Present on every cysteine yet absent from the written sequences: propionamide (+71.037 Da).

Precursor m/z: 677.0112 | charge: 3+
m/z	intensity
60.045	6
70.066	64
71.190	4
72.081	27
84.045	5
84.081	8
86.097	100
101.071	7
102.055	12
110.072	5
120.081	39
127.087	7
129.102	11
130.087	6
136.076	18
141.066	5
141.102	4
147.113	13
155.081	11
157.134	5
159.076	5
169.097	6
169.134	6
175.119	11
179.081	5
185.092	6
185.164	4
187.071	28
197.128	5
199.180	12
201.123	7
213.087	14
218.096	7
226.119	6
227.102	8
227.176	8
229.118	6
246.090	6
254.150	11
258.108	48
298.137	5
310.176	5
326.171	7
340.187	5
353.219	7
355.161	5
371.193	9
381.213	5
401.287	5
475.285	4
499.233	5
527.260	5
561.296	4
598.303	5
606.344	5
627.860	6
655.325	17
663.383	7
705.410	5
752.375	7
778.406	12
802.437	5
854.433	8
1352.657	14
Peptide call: CAPGVVGPAEADIDFDIIR
Match confidence: 90%
Other candidates: nothing close
Mods: only the fixed ones; Calculated mass: 2027.9986 Da; Mass error: +6.5 ppm; Backbone bonds with an ion: 9 of 18; From protein: Filamin-A (FLNA, P21333); Residues: 810-828; Species: Homo sapiens; Precursor neutral mass: 2028.012 Da; Stretches of unproven order: C1-A2, P3-V5, A9-I13, F15-D16
Explained peaks: 86.097 = L/I immonium, 70.066 = P immonium, 120.081 = F immonium, 72.081 = V immonium, 655.325 = b7+, 199.180 = int(II-CO), 778.406 = y6+, 102.055 = E immonium, 175.119 = y1+, 254.150 = int(PGV), 155.081 = int(PG), 227.176 = int(II), 663.383 = y5+, 127.087 = int(PG-CO), 201.123 = int(DI-CO), 752.375 = b8+, 353.219 = int(PGVV), 218.096 = a2+, 226.119 = int(APG), 169.097 = int(AP), 229.118 = int(DI), 246.090 = b2+, 401.287 = y3+, 298.137 = int(PAE), 355.161 = int(GPAE), 84.045 = E-H2O immonium, 598.303 = b6+, 499.233 = b5+, 141.102 = int(AP-CO)
Probable second peptide in the scan: DAAIYLVTSLASK, 2+, precursor 676.38. Ions: 147.113 = y1+, 187.071 = b2+, 258.108 = b3+, 371.193 = b4+, 606.344 = y6+, 705.410 = y7+

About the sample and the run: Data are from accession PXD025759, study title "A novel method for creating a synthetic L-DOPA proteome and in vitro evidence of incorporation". The biological source of the sample is Homo sapiens. Proteins were cut into peptides with trypsin. These spectra were measured on Q Exactive.